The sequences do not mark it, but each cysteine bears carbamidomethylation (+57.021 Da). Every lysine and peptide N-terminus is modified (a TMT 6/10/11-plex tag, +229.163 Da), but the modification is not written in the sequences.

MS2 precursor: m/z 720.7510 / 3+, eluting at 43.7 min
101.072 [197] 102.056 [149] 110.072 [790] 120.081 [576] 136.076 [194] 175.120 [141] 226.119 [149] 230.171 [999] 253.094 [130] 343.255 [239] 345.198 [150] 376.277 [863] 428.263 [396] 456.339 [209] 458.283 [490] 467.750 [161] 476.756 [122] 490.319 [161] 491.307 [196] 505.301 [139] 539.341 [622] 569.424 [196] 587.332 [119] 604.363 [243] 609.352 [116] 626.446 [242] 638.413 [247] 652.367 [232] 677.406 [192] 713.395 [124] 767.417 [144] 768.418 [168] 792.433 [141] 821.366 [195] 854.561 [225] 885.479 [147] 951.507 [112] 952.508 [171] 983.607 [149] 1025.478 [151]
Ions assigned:
- y1 +K, 376.277
- y2 +Y, 539.341
- y3 +V, 638.413
- b1 +I, 343.255
- b2 +L, 456.339
- b3 +I, 569.424
- b4 +G, 626.446
- b6 +ID, 854.561
- b7 +E, 983.607
- immonium Q, 101.072
- immonium E, 102.056
- immonium Y, 136.076
- whole tag, 230.171
Proposed peptides:
* ILIGIDEEQGPQVYK (confidence 99%)
Modified residues: only the fixed ones
Elemental formula: C93[13C]8H164N20[15N]2O29
Theoretical neutral mass: 2159.2244 Da
Share of listed intensity explained: 44%
Protein match: Proteasome subunit alpha type-6 (PSMA6, P60900)
Residues: 139-153
Residues the ladder does not order: I5-D6, E8-Q12

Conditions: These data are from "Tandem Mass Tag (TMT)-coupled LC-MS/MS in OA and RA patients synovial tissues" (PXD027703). Organism(s): Homo sapiens. Proteins were subjected to digestion with trypsin. The spectra come from Q Exactive, and fragmentation was by HCD.